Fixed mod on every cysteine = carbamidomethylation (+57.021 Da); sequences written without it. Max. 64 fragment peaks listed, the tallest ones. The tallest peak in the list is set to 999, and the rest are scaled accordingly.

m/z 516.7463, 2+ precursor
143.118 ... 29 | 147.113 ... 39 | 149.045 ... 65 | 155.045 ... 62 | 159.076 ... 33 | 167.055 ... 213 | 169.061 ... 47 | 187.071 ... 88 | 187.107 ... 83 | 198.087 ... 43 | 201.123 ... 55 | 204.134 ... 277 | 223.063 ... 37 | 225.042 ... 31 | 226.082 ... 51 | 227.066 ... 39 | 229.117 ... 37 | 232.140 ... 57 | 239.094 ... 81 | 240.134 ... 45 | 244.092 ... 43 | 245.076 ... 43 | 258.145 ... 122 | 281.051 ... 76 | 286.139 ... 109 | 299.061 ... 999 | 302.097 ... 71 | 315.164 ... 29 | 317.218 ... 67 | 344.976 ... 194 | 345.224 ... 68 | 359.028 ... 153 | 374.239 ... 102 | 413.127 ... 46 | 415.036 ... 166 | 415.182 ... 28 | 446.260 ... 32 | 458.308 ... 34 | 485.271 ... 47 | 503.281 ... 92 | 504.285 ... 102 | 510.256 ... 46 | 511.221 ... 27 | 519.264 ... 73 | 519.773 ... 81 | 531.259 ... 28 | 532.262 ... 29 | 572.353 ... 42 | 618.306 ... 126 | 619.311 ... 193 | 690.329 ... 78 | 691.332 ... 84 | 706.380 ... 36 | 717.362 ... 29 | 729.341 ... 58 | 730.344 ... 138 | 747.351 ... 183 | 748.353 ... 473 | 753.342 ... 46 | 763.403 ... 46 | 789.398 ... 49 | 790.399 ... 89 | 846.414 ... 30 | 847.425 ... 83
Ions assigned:
y1: 147.113
y2: 317.218
y3: 446.260
y5: 618.306
y6: 747.351
b3: 286.139
b4: 415.182
y6-H2O: 729.341
b2-H2O: 155.045
a3: 258.145
immonium K(ac): 143.118
Candidate: GDIEGDQ(deam)K(ac)K
Probability: 0.95
Modifications: deamidation on Q7 and acetylation on K8
Error: +0.9 ppm
Share of listed intensity explained: 14%
Backbone bonds with an ion: 5 of 8

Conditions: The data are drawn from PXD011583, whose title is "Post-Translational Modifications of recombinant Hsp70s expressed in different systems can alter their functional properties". Sample conditions: extract: in-gel trypsin digest. Acquired on Q Exactive.